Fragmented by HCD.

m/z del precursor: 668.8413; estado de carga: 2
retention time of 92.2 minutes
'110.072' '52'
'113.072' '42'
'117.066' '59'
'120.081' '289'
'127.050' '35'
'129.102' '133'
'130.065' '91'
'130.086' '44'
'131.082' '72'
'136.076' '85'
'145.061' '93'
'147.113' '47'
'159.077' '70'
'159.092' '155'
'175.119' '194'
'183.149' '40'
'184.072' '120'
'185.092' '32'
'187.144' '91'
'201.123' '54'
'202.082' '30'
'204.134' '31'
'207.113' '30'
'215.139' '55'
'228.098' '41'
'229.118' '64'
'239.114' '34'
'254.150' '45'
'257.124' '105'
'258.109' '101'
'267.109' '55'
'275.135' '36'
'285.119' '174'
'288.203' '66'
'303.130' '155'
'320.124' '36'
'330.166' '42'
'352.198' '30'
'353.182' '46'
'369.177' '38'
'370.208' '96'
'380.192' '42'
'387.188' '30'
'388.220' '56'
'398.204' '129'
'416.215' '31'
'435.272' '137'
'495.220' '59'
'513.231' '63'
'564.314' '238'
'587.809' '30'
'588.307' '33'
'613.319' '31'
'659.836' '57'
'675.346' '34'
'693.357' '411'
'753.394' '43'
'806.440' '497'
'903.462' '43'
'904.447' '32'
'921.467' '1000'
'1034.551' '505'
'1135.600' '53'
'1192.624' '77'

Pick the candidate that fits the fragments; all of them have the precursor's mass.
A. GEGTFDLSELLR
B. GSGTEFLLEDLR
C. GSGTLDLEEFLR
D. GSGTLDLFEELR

C fits best.

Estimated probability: 0.99
Peak assignments:
117.066 a2
120.081 immonium F
127.050 b2-H2O
131.082 internal GT-CO
145.061 b2
159.077 internal GT
175.119 y1
184.072 b3-H2O
187.144 internal TL-CO
201.123 internal LD-CO
202.082 b3
215.139 internal TL
229.118 internal LD
275.135 a4
285.119 b4-H2O
288.203 y2
303.130 b4
330.166 internal TLD
387.188 internal GTLD
388.220 a5
398.204 b5-H2O
416.215 b5
435.272 y3
513.231 b6-H2O
564.314 y4
587.809 y10-H2O^2
588.307 y10-NH3^2
659.836 p-H2O^2
675.346 y5-H2O
693.357 y5
806.440 y6
903.462 y7-H2O
904.447 y7-NH3
921.467 y7
1034.551 y8
1135.600 y9
1192.624 y10